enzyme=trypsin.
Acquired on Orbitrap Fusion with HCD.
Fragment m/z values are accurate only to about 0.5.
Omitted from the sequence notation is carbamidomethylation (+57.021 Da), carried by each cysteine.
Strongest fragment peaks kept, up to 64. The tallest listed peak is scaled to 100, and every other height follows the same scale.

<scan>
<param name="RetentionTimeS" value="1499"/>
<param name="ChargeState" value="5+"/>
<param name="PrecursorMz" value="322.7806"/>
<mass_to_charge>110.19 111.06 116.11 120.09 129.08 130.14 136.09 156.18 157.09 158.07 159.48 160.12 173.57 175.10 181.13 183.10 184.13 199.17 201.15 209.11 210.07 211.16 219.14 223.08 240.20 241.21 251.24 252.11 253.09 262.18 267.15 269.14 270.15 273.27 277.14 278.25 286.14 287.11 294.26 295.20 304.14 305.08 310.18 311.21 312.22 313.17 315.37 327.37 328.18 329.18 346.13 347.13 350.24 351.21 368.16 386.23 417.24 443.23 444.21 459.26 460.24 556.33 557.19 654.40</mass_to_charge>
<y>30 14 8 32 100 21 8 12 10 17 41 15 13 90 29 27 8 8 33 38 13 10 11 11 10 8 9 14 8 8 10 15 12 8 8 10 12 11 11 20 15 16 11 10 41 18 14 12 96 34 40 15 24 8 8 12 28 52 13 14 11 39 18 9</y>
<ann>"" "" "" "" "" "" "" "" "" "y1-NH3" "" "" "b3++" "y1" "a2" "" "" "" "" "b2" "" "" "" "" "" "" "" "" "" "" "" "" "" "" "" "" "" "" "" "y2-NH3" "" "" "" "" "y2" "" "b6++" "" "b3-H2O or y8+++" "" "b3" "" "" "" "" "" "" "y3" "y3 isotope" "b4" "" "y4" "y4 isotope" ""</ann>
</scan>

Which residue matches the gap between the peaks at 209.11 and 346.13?
The match is histidine (H): gap 137.02, residue mass 137.06.

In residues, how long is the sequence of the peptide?
Length: 14 residues.

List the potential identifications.
HAHLLGAKEPLMHR
Certainty: confident, 99%
Other contenders: none in contention

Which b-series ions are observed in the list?
b2, b3, b4 and b6.

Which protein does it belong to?
Alanine--tRNA ligase (alaS, A0A7Y7UPD6, Sphingomonas sanguinis), residues 312 to 325 (not unique: other genes encoding it, 1).

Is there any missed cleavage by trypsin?
1 altogether: after K8.